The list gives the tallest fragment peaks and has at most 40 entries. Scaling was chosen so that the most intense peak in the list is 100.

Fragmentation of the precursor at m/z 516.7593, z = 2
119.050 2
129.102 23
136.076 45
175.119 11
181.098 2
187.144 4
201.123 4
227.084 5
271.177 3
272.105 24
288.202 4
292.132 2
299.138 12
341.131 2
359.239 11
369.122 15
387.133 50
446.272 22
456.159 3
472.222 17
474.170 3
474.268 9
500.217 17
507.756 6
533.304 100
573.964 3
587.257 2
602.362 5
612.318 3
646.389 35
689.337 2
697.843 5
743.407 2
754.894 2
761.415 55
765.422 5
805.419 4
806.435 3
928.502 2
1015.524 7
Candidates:
1) C[+39.9949]KDISSALR (prob. 0.75)
Precursor neutral mass: 1031.504 Da
Peak assignments:
119.050 2 ?
129.102 23 ?
136.076 45 ?
175.119 11 y1
181.098 2 ?
187.144 4 ?
201.123 4 internal IS
227.084 5 ?
271.177 3 y2-NH3
272.105 24 b2
288.202 4 y2
292.132 2 ?
299.138 12 ?
341.131 2 ?
359.239 11 y3
369.122 15 b3-H2O
387.133 50 b3
446.272 22 y4
456.159 3 ?
472.222 17 a4
474.170 3 ?
474.268 9 ?
500.217 17 b4
507.756 6 p-H2O++
533.304 100 y5
573.964 3 ?
587.257 2 ?
602.362 5 ?
612.318 3 ?
646.389 35 y6
689.337 2 ?
697.843 5 ?
743.407 2 y7-H2O
754.894 2 ?
761.415 55 y7
765.422 5 ?
805.419 4 ?
806.435 3 ?
928.502 2 ?
1015.524 7 ?

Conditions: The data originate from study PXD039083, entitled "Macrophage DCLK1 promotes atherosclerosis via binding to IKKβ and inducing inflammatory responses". This one is from Homo sapiens. Conditions of this sample: strain: HEK293T; material: cell lysate immunoprecipitate; genotype: Flag-DCLK1 overexpression; extract: co-immunoprecipitation. Proteolysis was carried out with trypsin. Note that the data were acquired on Q Exactive Plus with HCD fragmentation.